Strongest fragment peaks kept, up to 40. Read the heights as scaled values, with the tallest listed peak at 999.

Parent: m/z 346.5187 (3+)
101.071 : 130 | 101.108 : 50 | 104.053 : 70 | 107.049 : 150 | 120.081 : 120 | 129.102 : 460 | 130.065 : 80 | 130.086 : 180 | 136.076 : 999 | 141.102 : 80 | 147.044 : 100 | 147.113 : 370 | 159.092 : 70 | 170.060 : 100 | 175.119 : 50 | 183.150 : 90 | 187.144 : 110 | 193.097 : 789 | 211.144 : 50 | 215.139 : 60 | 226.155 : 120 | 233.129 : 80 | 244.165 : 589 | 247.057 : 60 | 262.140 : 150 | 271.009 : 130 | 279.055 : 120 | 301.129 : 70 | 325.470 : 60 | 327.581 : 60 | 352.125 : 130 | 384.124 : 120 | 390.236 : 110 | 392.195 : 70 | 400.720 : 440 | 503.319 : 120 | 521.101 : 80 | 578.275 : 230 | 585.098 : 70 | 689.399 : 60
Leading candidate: GYQWLKDK
Confidence: near certain
Mods: none
Theoretical neutral mass: 1036.5342 Da
Precursor error: +0.1 ppm
Explained intensity: 56%
Cleavages seen: 5 of 7
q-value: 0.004
Species: Mus musculus
Measured neutral mass: 1036.534 Da
Stretches of unproven order: G1-Q3
Fragment matches:
101.071 : 130 Q immonium | 101.108 : 50 K immonium | 104.053 : 70 ? | 107.049 : 150 ? | 120.081 : 120 ? | 129.102 : 460 y1-H2O | 130.065 : 80 ? | 130.086 : 180 y1-NH3 | 136.076 : 999 Y immonium | 141.102 : 80 ? | 147.044 : 100 ? | 147.113 : 370 y1 | 159.092 : 70 W immonium | 170.060 : 100 ? | 175.119 : 50 ? | 183.150 : 90 ? | 187.144 : 110 ? | 193.097 : 789 a2 | 211.144 : 50 ? | 215.139 : 60 ? | 226.155 : 120 ? | 233.129 : 80 ? | 244.165 : 589 ? | 247.057 : 60 ? | 262.140 : 150 y2 | 271.009 : 130 ? | 279.055 : 120 ? | 301.129 : 70 ? | 325.470 : 60 ? | 327.581 : 60 ? | 352.125 : 130 ? | 384.124 : 120 ? | 390.236 : 110 y3 | 392.195 : 70 ? | 400.720 : 440 y6-NH3++ | 503.319 : 120 y4 | 521.101 : 80 ? | 578.275 : 230 ? | 585.098 : 70 ? | 689.399 : 60 y5

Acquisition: The specimen is from Mus musculus. Sample details: material: brain. Proteolytic enzyme: trypsin. Acquired on Q Exactive.